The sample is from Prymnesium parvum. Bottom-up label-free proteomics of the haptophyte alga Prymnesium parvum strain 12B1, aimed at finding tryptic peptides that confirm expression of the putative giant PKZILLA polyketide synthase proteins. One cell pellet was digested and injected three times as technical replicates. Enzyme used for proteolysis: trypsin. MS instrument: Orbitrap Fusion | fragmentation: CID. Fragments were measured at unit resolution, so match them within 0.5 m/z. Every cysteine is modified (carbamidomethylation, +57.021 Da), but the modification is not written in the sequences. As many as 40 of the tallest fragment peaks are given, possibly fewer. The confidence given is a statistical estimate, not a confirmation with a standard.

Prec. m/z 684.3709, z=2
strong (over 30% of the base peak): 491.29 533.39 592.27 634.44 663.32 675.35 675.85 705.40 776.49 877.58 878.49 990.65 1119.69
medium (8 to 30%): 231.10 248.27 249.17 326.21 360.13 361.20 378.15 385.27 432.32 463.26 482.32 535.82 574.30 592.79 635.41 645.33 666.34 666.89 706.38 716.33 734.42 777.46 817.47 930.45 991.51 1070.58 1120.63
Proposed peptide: FTELTAATTALTK (almost certain, 99%)
Mods: none
Matched intensity: 83%
Bonds covered: 9 of 12
Residues the ladder does not order: F1-T2, A10-L11, T12-K13
What each peak is: [(231.10, "b2-H2O or y2-NH3"), (248.27, "y2"), (249.17, "b2"), (360.13, "b3-H2O"), (378.15, "b3"), (432.32, "y4"), (463.26, "a4"), (491.29, "b4"), (533.39, "y5"), (574.30, "b5-H2O"), (592.27, "b5"), (634.44, "y6"), (635.41, "y6 iso1"), (645.33, "b6-H2O"), (663.32, "b6"), (675.35, "p-H2O++"), (705.40, "y7"), (706.38, "y7 iso1"), (716.33, "b7-H2O"), (734.42, "b7"), (776.49, "y8"), (777.46, "y8 iso1"), (817.47, "b8-H2O"), (877.58, "y9"), (878.49, "y9 iso1"), (990.65, "y10"), (991.51, "y10 iso1"), (1119.69, "y11"), (1120.63, "b11")]